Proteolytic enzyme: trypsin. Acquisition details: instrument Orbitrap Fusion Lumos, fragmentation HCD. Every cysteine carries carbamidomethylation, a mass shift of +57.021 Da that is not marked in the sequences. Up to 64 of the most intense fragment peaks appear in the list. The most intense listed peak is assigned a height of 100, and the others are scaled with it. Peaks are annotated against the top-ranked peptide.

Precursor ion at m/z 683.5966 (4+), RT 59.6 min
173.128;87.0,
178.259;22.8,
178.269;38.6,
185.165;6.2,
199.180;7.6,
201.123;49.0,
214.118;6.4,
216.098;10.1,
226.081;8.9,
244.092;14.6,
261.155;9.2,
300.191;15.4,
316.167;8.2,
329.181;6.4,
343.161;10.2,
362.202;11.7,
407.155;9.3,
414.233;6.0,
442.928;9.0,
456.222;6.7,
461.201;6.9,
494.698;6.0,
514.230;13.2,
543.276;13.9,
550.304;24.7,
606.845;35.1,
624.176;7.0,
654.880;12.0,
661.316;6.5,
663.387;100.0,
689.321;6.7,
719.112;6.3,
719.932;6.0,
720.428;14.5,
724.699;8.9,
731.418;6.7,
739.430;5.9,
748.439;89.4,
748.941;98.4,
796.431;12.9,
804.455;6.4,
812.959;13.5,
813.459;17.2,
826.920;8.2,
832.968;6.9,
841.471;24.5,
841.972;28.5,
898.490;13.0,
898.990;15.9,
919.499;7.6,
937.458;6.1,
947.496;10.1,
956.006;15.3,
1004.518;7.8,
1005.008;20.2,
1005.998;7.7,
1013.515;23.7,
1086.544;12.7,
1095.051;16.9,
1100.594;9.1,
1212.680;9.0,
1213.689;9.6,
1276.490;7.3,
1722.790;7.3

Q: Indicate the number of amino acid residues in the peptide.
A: Peptide length = 24 residues.

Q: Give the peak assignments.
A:
173.128,a(2)
201.123,b(2)
214.118,int. VN
216.098,int. TN
226.081,int. NE-H2O
244.092,int. NE
261.155,y(2)
300.191,b(3)
329.181,int. LTN
343.161,int. VNE
362.202,y(3)
407.155,int. NEY
414.233,b(4)
543.276,b(5)
550.304,y(9)²⁺
606.845,y(10)²⁺
663.387,y(11)²⁺
719.932,y(12)²⁺
739.430,y(13)-H2O²⁺
748.439,y(13)²⁺
748.941,y(13)²⁺ M+1
796.431,y(7)
812.959,y(14)²⁺
813.459,y(14)²⁺ M+1
841.471,y(15)²⁺
841.972,y(15)²⁺ M+1
898.490,y(16)²⁺
898.990,y(16)²⁺ M+1
947.496,y(17)-NH3²⁺
956.006,y(17)²⁺
1004.518,y(18)-H2O²⁺
1005.008,y(18)-NH3²⁺
1013.515,y(18)²⁺
1086.544,y(19)-NH3²⁺
1095.051,y(19)²⁺
1212.680,y(10)
1213.689,y(10) M+1
1276.490,b(12)-NH3

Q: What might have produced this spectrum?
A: SLVNEYDDNGEGIILFRPSHLTNK, almost certain, 99%

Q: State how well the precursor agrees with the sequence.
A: The m/z calculates to 683.5976, so the error is -1.5 ppm.

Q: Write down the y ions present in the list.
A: y2, y3, y7, y9, y10, y11, y12, y13, y14, y15, y16, y17, y18 and y19.

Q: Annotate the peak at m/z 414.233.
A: For m/z 414.233, the assignment is b(4): the first 4 residues (SLVN), charge 1+.